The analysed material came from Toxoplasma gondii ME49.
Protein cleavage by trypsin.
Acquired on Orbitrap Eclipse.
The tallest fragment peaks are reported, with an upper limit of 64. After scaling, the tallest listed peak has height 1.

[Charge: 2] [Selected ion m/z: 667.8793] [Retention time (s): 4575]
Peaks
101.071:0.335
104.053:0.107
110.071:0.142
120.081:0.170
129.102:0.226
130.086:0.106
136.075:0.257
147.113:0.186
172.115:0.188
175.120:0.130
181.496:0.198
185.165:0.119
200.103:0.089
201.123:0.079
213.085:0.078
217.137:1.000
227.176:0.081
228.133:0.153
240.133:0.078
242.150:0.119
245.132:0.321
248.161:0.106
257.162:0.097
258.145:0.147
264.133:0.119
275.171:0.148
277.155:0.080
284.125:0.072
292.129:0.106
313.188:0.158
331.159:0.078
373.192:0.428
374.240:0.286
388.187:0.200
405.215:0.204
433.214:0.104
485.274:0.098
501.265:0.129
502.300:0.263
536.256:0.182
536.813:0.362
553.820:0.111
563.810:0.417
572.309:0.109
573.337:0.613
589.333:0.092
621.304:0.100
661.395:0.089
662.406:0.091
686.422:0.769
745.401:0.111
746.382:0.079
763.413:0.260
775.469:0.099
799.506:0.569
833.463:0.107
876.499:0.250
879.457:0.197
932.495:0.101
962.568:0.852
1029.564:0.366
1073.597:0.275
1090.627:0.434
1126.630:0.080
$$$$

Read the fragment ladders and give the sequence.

The uncharged mass of the precursor at m/z 667.8793 (2+) is 1333.744 Da.

y series | from C-terminus | start H2O + H+ (19.018):
y1 147.113: +128.095 = K
y2 275.171: +128.058 = Q
y3 374.240: +99.069 = V
y4 502.300: +128.060 = Q
y5 573.337: +71.037 = A
y6 686.422: +113.085 = L/I
y7 799.506: +113.084 = L/I
y8 962.568: +163.062 = Y
y9 1090.627: +128.059 = Q
Mass difference, last y ion to MH+: 244.12 = maybe F + P, or L/I + M; order not shown

Beginning at a proton (1.007), read the b ions from the N-terminus:
b2 245.132: +244.125 = maybe F + P, or L/I + M; order not shown
b3 373.192: +128.060 = Q
b4 536.256: +163.064 = Y
b ion 833.463: +297.207 = an unassigned stretch

What the steps support is [gap 244.125]QYLLAQVQK; they leave the rest open. Read L as L or I.

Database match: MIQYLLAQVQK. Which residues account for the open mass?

244.125 = MI (calculated 244.125)
Total: 1333.743 Da calculated, 1333.744 Da from the precursor.

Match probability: 0.99
Explained peaks: [(101.071, "immonium Q"), (104.053, "immonium M"), (129.102, "y1-H2O"), (130.086, "y1-NH3"), (136.075, "immonium Y"), (147.113, "y1"), (200.103, "internal AQ"), (217.137, "a2"), (227.176, "internal LL"), (228.133, "internal QV"), (242.150, "internal IQ"), (245.132, "b2"), (257.162, "y2-H2O"), (258.145, "y2-NH3"), (264.133, "internal QY-CO"), (275.171, "y2"), (277.155, "internal YL"), (292.129, "internal QY"), (313.188, "internal LAQ"), (373.192, "b3"), (374.240, "y3"), (405.215, "internal IQY"), (485.274, "y4-NH3"), (502.300, "y4"), (536.256, "b4"), (573.337, "y5"), (686.422, "y6"), (745.401, "b6-NH3"), (799.506, "y7"), (833.463, "b7"), (962.568, "y8"), (1073.597, "y9-NH3"), (1090.627, "y9")]